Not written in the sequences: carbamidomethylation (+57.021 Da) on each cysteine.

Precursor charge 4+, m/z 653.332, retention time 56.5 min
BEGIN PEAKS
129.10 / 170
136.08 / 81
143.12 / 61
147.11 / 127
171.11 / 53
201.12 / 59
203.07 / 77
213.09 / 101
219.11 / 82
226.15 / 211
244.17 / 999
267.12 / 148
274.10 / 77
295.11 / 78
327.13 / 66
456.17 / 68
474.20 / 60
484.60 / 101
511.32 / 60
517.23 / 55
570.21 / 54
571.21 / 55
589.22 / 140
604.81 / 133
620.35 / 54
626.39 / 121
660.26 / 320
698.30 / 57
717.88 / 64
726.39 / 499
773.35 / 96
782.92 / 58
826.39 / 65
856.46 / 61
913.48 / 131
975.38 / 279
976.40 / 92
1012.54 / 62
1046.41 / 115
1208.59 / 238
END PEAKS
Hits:
* APDGGFDLSDALPDNENKKPTAIPK 90%
Modifications: none
Molecular formula: C114H180N30O40
Monoisotopic mass: 2609.2973 Da
Share of listed intensity explained: 63%
From protein: CD99 antigen (CD99, P14209)
Residues: 21-45
Stretches of unproven order: A1-D7, S9-L12, P13-K19, P20-I23
Labelled peaks:
y1-H2O: 129.10
y1: 147.11
internal LS: 201.12
internal SD: 203.07
internal PD: 213.09
y2-H2O: 226.15
y2: 244.17
internal SDA: 274.10
internal PDN: 327.13
internal PDNE: 456.17
internal PDGGF: 474.20
y13+++: 484.60
y5-H2O: 511.32
internal PDGGFD: 589.22
y6: 626.39
b7: 660.26
y13-NH3++: 717.88
y13++: 726.39
b8: 773.35

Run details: The origin of the sample is Homo sapiens. Sample conditions: clinical group: histologically normal; time: adult; material: CD8+ T cells; extract: basic reversed-phase peptide fractionation; method: basic reversed-phase fractionation, LTQ Orbitrap Elite; fraction: 07. Fragmentation used: HCD.